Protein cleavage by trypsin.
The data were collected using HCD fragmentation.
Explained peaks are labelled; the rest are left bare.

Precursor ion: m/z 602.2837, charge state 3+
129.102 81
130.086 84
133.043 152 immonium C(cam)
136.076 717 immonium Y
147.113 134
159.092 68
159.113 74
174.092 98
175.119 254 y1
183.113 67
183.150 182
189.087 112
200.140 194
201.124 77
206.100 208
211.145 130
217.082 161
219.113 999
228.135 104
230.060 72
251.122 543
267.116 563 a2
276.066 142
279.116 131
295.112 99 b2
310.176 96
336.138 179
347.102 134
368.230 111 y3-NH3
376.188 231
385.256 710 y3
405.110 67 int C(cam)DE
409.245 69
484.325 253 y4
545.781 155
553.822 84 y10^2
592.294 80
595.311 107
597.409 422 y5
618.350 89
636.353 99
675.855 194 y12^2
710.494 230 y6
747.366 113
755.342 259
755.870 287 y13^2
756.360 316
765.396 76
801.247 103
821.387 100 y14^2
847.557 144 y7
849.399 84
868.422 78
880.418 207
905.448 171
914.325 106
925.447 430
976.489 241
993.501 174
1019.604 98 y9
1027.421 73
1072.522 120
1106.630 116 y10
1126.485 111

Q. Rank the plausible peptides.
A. YMC(cam)DESGDHLLVPLR
Confidence: very high

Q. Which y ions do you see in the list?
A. y1, y3, y4, y5, y6, y7, y9, y10, y12, y13 and y14.

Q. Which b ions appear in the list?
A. b2.